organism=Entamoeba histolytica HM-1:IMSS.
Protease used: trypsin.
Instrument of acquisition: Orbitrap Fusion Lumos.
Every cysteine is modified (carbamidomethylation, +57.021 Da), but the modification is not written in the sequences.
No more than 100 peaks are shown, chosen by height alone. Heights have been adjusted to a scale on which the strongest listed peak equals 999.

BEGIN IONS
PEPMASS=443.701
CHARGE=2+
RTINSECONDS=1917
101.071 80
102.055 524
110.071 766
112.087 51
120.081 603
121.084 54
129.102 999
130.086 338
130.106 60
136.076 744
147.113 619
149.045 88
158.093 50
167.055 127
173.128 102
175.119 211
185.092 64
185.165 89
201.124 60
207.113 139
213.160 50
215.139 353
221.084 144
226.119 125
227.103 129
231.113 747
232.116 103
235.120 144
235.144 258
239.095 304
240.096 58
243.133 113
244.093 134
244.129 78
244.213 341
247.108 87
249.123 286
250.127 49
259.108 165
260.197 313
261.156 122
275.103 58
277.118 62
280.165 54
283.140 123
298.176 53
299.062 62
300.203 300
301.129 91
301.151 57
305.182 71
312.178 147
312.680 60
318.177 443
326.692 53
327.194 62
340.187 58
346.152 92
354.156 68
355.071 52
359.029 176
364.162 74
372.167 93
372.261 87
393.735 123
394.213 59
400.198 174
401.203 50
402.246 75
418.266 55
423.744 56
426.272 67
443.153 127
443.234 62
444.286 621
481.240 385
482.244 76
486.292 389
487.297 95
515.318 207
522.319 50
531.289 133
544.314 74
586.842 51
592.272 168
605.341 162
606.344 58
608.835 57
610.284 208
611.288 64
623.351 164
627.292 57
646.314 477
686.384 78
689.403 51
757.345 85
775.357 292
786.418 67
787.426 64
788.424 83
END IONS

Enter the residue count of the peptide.
Its length is 7 residues.

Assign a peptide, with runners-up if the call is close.
EFEYGNK (confidence 0.99)

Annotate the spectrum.
102.055 -> a1+ | 120.081 -> F immonium | 121.084 -> F immonium isotope | 129.102 -> y1-H2O+ | 130.086 -> y1-NH3+ | 130.106 -> y1-H2O+ isotope | 136.076 -> Y immonium | 147.113 -> y1+ | 244.129 -> y2-NH3+ | 249.123 -> a2+ | 250.127 -> a2+ isotope | 259.108 -> b2-H2O+ | 261.156 -> y2+ | 277.118 -> b2+ | 301.151 -> y3-NH3+ | 318.177 -> y3+ | 481.240 -> y4+ | 482.244 -> y4+ isotope | 592.272 -> y5-H2O+ | 610.284 -> y5+ | 611.288 -> y5+ isotope | 757.345 -> y6+

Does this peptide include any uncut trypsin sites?
Missed sites: 0.

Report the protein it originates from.
Serine-threonine-isoleucine rich protein, putative (EHI_012330, C4LTM6), residues 675 to 681 (shared; other genes: 2).

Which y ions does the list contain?
y1, y2, y3, y4, y5 and y6.

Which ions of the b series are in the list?
b2.